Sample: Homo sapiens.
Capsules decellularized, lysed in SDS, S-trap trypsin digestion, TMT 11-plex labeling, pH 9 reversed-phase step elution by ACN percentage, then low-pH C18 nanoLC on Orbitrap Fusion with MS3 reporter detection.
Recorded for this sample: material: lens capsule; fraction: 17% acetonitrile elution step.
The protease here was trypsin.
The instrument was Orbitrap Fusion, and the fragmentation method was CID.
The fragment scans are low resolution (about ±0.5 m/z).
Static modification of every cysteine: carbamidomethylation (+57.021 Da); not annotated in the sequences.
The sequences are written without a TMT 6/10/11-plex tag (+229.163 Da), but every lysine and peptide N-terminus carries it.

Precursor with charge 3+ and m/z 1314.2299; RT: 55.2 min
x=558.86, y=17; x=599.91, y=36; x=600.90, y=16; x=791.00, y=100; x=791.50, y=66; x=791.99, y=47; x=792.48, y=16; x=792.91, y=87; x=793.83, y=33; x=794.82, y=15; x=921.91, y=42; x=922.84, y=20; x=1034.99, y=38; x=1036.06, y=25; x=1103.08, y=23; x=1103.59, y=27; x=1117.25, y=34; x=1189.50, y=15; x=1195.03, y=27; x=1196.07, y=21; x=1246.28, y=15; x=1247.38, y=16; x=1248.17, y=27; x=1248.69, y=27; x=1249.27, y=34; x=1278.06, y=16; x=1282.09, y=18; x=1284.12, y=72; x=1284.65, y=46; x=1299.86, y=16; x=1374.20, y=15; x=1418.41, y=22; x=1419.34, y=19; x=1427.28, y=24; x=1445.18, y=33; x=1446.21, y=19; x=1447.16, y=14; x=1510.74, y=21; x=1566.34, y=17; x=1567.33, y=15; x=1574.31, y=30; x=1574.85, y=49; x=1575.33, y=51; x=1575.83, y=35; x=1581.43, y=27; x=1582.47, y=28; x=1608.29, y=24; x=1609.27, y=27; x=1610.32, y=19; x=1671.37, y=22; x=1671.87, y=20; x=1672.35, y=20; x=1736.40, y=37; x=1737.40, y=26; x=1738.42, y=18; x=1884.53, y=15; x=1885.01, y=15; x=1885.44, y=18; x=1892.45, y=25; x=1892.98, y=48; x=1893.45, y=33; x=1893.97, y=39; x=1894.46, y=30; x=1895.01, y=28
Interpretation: CQCDELCSYYQSCCTDYTAECKPQVTR
Match confidence: 99%
Next best: n/a
Chemical formula: C155[13C]8H252N42[15N]2O57S6
Monoisotopic mass: 3939.6706 Da
Precursor mass error: -0.7 ppm
Share of listed intensity explained: 50%
Backbone bonds with an ion: 13 of 26
Source protein: Vitronectin (VTN, P04004)
Protein's organism: Homo sapiens
Measured neutral mass: 3939.668 Da
Stretches of unproven order: C1-D4, S12-D16, T18-A19, C21-K22, P23-R27
Marked peaks:
mz,ion
558.86,y7²⁺
599.91,y5
600.90,y5+i
791.00,y11²⁺
792.91,b4
793.83,b4+i
921.91,b5
922.84,b5+i
1034.99,b6
1036.06,b6+i
1103.08,y16²⁺
1117.25,y7
1195.03,b7
1196.07,b7+i
1246.28,y8
1248.69,y18²⁺
1282.09,b8
1418.41,y10
1419.34,y10+i
1427.28,b9-H2O
1445.18,b9
1446.21,b9+i
1574.85,y23²⁺
1581.43,y11
1582.47,y11+i
1608.29,b10
1609.27,b10+i
1671.37,b22²⁺
1736.40,b11
1737.40,b11+i